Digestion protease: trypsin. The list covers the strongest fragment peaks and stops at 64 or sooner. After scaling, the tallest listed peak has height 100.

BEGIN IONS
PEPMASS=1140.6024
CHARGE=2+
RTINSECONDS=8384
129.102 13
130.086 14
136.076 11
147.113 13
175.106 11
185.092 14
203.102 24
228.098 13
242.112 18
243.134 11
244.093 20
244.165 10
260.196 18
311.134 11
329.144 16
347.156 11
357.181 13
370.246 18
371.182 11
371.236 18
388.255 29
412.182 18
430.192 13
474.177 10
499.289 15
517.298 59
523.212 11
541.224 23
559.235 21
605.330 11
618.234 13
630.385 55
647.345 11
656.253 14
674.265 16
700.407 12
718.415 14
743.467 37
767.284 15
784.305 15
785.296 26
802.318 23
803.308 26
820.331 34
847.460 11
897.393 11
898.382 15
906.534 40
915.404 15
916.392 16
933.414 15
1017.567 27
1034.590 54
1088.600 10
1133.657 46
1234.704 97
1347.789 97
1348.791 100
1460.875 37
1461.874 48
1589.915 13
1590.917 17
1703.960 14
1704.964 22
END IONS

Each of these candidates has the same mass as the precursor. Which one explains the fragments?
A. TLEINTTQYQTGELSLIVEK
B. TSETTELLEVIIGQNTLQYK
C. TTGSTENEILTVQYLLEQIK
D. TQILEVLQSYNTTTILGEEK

TTGSTENEILTVQYLLEQIK, listed as C. Matching the b and y ions to the spectrum gives 2 for A, 1 for B, 18 for C and 1 for D.

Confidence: secure
What each peak is:
y1+ +K 147.11
y2+ +I 260.20
y3+ +Q 388.26
y4+ +E 517.30
y5+ +L 630.39
y6+ +L 743.47
y7+ +Y 906.53
y8+ +Q 1034.59
y9+ +V 1133.66
y10+ +T 1234.70
y11+ +L 1347.79
y12+ +I 1460.88
y13+ +E 1589.92
y14+ +N 1703.96
b2+ +TT 203.10
b4+ +GS 347.16
b8+ 820.33
b9+ +I 933.41
y1-H2O+ 129.10
y1-NH3+ 130.09
y3-H2O+ 370.25
y4-H2O+ 499.29
y8-NH3+ 1017.57
b2-H2O+ 185.09
b3-H2O+ 242.11
b4-H2O+ 329.14
b5-H2O+ 430.19
b6-H2O+ 559.24
b7-NH3+ 674.27
b8-H2O+ 802.32
b8-NH3+ 803.31
b9-H2O+ 915.40
b9-NH3+ 916.39
a2+ 175.11
internal-EI 243.13
internal-EN 244.09
imm(Y) 136.08
y11+ isotope 1348.79
y12+ isotope 1461.87
y13+ isotope 1590.92
y14+ isotope 1704.96